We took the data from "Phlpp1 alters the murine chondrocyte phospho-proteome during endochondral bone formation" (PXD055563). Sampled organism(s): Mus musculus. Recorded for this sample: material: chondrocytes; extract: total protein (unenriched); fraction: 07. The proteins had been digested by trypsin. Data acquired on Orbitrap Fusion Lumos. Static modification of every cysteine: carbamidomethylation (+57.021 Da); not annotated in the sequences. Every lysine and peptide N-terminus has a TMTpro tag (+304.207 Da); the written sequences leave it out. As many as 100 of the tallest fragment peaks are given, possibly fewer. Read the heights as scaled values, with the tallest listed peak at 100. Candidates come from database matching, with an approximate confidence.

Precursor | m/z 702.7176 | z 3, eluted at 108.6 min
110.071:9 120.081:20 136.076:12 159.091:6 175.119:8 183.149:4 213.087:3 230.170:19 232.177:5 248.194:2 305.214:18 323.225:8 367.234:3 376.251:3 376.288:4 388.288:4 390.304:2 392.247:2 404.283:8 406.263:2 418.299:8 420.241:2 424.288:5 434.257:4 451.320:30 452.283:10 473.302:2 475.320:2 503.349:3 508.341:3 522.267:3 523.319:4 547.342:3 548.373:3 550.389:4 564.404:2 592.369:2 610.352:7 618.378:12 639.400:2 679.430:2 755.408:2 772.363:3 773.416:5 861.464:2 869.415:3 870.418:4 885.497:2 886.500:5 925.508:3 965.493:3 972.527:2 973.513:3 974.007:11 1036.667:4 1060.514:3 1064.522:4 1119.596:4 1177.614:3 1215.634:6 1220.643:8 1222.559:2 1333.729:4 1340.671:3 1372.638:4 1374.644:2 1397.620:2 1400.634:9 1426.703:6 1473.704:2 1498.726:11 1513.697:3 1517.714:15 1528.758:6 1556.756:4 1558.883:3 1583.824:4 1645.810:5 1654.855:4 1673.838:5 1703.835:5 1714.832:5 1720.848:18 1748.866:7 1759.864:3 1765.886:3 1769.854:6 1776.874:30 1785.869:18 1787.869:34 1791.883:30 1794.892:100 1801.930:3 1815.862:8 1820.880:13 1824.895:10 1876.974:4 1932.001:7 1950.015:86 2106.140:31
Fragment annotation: none
Best candidate: none found
Measured neutral mass: 2105.131 Da